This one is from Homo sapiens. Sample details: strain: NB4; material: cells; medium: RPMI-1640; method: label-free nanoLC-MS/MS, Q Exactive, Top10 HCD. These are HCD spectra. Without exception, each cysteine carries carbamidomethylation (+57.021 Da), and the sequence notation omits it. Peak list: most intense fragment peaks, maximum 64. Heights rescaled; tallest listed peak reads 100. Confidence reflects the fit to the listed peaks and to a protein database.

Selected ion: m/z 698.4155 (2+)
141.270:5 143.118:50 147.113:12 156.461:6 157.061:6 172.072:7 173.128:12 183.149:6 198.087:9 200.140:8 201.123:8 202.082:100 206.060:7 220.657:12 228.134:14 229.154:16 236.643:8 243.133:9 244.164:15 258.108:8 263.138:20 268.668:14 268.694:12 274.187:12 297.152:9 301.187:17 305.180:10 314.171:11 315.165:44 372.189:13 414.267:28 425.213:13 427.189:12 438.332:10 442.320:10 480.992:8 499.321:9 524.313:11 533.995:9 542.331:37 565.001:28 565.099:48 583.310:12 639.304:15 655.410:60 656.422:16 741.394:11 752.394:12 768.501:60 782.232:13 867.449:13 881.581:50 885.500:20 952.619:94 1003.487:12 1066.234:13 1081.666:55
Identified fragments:
m/z 147.113: y1
m/z 200.140: NL-CO internal
m/z 202.082: b2
m/z 228.134: NL internal
m/z 243.133: LE internal
m/z 244.164: y2
m/z 297.152: b3-H2O
m/z 301.187: y3
m/z 314.171: LEA internal
m/z 315.165: b3
m/z 414.267: y4
m/z 427.189: b4-NH3
m/z 542.331: y5
m/z 655.410: y6
m/z 768.501: y7
m/z 881.581: y8
m/z 952.619: y9
m/z 1081.666: y10
Best hit: SNLEALLIQIGPK (confidence 99%)
Mods: none | Calculated monoisotopic mass: 1394.8133 Da | Error: +2.2 ppm | Share of listed intensity explained: 55% | Protein match: DNA mismatch repair protein Msh2 (MSH2, P43246) | Stretches of unproven order: S1-N2